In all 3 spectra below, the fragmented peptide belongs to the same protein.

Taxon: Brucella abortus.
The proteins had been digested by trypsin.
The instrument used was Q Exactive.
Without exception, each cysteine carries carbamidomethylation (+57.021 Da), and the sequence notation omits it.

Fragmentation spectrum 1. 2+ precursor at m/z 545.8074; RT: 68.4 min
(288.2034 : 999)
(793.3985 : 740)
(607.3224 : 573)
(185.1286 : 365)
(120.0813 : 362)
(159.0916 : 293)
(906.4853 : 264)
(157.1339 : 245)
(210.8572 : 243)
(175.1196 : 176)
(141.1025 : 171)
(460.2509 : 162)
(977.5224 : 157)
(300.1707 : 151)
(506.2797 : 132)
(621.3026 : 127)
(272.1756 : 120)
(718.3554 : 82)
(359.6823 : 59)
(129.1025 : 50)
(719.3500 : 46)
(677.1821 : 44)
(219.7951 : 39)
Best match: LAIWFGDIR, 99%
Peak labels: 175.1196 y1 | 288.2034 y2 | 460.2509 y4 | 607.3224 y5 | 793.3985 y6 | 906.4853 y7 | 977.5224 y8 | 185.1286 b2 | 157.1339 a2 | 272.1756 int. IW-CO | 300.1707 int. IW | 120.0813 imm. F | 159.0916 imm. W

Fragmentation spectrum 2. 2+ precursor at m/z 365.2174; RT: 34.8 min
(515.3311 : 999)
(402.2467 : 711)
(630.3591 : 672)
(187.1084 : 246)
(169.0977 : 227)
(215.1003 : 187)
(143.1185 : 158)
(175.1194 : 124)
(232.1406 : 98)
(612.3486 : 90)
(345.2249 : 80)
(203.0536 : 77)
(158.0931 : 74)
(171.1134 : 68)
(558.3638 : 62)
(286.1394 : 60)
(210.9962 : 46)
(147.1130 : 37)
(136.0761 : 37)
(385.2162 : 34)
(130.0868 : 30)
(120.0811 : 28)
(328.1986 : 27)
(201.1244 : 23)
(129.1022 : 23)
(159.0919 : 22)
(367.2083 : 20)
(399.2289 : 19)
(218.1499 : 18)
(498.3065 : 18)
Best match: VDLGIGR, 99%
Peak labels: 175.1194 y1 | 232.1406 y2 | 345.2249 y3 | 402.2467 y4 | 515.3311 y5 | 630.3591 y6 | 215.1003 b2 | 158.0931 y1-NH3 | 328.1986 y3-NH3 | 385.2162 y4-NH3 | 498.3065 y5-NH3 | 612.3486 y6-H2O | 187.1084 a2 | 143.1185 int. LG-CO | 171.1134 int. LG | 286.1394 int. DLG

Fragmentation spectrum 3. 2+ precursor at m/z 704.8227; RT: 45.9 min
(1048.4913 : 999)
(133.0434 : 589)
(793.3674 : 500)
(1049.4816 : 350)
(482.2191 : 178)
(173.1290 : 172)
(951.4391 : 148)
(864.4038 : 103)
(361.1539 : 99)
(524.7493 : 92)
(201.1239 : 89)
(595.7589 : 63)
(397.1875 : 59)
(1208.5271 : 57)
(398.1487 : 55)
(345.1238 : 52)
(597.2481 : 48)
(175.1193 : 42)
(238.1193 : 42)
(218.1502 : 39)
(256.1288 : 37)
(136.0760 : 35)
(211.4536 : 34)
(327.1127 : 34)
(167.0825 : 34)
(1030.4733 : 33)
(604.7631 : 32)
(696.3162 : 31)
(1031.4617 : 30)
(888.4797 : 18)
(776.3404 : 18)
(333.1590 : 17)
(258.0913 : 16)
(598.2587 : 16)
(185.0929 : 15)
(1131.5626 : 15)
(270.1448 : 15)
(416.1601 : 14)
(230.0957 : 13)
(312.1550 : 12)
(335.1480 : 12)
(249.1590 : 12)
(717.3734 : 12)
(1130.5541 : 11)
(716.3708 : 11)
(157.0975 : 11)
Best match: SLCPSAPVDFCR, 99%
Peak labels: 175.1193 y1 | 335.1480 y2 | 482.2191 y3 | 597.2481 y4 | 696.3162 y5 | 793.3674 y6 | 397.1875 y6^2 | 864.4038 y7 | 951.4391 y8 | 1048.4913 y9 | 524.7493 y9^2 | 1208.5271 y10 | 604.7631 y10^2 | 201.1239 b2 | 361.1539 b3 | 776.3404 y6-NH3 | 1030.4733 y9-H2O | 1031.4617 y9-NH3 | 595.7589 y10-H2O^2 | 173.1290 a2 | 333.1590 a3 | 157.0975 int. PS-CO | 167.0825 int. PS-H2O | 185.0929 int. PS | 230.0957 int. CP-CO | 238.1193 int. PSA-H2O | 256.1288 int. PSA | 258.0913 int. CP | 312.1550 int. PVD | 327.1127 int. CPS-H2O | 345.1238 int. CPS | 416.1601 int. CPSA | 133.0434 imm. C(cam)

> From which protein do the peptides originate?
Arginine biosynthesis bifunctional protein ArgJ (argJ, Q57AV8).

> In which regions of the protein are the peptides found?
SLCPSAPVDFCR (57-68), LAIWFGDIR (347-355), VDLGIGR (384-390).

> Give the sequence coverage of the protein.
The peptides cover 28 of the 413 residues, i.e. 7%.